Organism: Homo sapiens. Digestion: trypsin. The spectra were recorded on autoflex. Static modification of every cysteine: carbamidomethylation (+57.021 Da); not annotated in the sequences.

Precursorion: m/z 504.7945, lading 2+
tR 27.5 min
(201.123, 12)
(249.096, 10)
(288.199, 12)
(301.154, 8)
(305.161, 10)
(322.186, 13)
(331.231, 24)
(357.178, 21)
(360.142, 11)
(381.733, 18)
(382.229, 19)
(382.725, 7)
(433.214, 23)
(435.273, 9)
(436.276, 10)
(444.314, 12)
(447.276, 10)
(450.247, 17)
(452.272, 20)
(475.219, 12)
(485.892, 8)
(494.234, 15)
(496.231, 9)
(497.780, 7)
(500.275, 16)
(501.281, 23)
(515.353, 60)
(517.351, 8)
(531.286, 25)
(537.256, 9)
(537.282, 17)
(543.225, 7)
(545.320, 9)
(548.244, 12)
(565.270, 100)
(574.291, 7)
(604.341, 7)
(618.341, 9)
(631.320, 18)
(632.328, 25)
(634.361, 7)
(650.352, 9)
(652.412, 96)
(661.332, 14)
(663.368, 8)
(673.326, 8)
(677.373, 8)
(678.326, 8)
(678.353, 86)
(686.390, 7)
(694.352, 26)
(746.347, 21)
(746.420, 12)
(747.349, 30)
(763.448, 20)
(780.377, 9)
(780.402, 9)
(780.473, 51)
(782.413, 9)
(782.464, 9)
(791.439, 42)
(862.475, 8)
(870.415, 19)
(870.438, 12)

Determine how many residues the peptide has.
The peptide is 9 residues long.

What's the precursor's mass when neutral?
1007.574 Da; that is (m/z − 1.00728) times 2.

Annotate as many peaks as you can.
565.270 [b5], 652.412 [y6], 678.353 [b6], 515.353 [y5], 780.473 [y7], 791.439 [b7], 331.231 [y3], 357.178 [b3], 763.448 [y7-NH3], 382.229 [y7-NH3²⁺], 450.247 [int. IQHA], 494.234 [b4], 661.332 [b6-NH3], 322.186 [int. HAI], 201.123 [a2], 444.314 [y4], 548.244 [b5-NH3], 447.276 [y8²⁺], 435.273 [int. HAIL], 862.475 [b8]

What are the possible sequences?
DIQHAILAK - near certain

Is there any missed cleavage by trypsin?
Count: 0.

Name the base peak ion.
mz=565.270; ion=b5; description=the first 5 residues (DIQHA), charge 1+

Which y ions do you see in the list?
y3, y4, y5, y6, y7 and y8.

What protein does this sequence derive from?
17-beta-hydroxysteroid dehydrogenase type 2 (HSD17B2, P37059), residues 324 to 332.